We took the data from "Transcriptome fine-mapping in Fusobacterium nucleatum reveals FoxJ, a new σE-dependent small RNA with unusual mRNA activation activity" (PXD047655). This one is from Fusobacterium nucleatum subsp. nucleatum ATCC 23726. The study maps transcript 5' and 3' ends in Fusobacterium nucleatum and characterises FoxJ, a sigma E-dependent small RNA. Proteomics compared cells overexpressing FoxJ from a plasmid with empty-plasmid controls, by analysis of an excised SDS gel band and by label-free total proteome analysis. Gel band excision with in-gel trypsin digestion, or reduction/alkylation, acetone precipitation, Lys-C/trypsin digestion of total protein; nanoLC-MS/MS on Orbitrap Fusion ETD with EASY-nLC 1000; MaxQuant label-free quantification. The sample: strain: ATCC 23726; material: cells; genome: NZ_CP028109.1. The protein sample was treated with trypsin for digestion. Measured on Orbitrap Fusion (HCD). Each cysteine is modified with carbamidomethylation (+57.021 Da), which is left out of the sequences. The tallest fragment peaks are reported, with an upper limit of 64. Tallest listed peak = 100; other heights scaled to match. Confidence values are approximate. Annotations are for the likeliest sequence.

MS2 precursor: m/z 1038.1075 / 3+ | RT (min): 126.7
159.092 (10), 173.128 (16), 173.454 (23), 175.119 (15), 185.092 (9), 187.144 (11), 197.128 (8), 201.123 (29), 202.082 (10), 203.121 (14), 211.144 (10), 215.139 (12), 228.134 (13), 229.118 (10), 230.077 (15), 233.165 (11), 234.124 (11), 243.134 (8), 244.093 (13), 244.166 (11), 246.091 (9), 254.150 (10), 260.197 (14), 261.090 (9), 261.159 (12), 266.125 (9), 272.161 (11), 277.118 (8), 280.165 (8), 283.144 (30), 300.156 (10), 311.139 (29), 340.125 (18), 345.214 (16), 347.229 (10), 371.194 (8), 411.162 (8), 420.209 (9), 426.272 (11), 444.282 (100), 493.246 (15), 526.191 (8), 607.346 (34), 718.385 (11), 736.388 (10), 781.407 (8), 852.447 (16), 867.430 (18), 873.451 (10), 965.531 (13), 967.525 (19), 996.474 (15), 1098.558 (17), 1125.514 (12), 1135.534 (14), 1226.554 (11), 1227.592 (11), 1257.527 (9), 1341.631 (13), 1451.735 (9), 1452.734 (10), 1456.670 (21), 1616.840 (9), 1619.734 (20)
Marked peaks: 260.20 y2+ +LK, 347.23 y3+ +S, 444.28 y4+ +P, 607.35 y5+ +Y, 736.39 y6+ +E, 867.43 y7+ +M, 996.47 y8+ +E, 1125.51 y9+ +E, 1226.55 y10+ +T, 244.09 b2+ +EN, 426.27 y4-H2O+, 340.13 b3-H2O+, 411.16 b4-H2O+, 526.19 b5-H2O+
Best match: ENNADGCLLFMMNFNDTEEMEYPSLK
ID confidence: very likely, 90%
Intensity explained: 30% | Bond coverage: 10 of 25 | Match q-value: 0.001 | From protein: 2-hydroxyglutaryl-CoA dehydratase D-component (hgdB, D5RC19) | Taxon: Fusobacterium nucleatum | Precursor neutral mass: 3111.301 Da | Residues the ladder does not order: E1-N2, N3-D16, L25-K26